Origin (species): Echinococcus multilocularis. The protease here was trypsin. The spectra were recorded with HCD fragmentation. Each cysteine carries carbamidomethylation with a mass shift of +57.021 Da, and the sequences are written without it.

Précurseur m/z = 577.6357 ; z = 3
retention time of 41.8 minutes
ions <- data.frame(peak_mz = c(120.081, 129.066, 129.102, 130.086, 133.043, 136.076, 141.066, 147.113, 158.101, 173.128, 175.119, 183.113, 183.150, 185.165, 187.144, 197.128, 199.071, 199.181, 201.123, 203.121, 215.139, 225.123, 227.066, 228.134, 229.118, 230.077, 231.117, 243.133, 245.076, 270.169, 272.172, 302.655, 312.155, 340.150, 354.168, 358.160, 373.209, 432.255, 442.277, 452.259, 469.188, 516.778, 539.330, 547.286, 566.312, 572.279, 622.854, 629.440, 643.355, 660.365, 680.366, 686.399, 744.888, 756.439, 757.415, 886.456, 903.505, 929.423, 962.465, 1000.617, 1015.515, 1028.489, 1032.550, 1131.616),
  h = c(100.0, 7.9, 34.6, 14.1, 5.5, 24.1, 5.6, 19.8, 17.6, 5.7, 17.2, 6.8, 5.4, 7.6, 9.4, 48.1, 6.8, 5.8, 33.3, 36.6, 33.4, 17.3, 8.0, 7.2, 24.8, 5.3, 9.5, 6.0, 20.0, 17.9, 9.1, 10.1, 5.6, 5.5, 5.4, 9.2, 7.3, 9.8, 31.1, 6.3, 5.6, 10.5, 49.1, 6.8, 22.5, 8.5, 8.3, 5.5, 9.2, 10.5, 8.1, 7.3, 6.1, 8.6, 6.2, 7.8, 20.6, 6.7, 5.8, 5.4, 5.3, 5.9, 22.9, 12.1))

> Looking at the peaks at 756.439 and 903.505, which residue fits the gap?
A residue mass of 147.068, that of phenylalanine (F), matches the observed gap of 147.066.

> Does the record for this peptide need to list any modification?
No, none to report.

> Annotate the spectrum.
y1 (147.113), y3 (373.209), y5 (643.355), y6 (756.439), y7 (903.505), y7++ (452.259), y8 (1032.550), y8++ (516.778), y9 (1131.616), y9++ (566.312), y10++ (622.854), y11++ (680.366), y12++ (744.888), b2 (243.133), y1-H2O (129.102), y1-NH3 (130.086), y8-NH3 (1015.515), b2-H2O (225.123), b3-H2O (354.168), b4-H2O (469.188), a2 (215.139), int(LED-H2O) (340.150), int(LED) (358.160), F immonium (120.081)

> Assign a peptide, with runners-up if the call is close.
1. ELEDIVEFLRNPEK, 99%

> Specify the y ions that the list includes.
y1, y3, y5, y6, y7, y8, y9, y10, y11 and y12.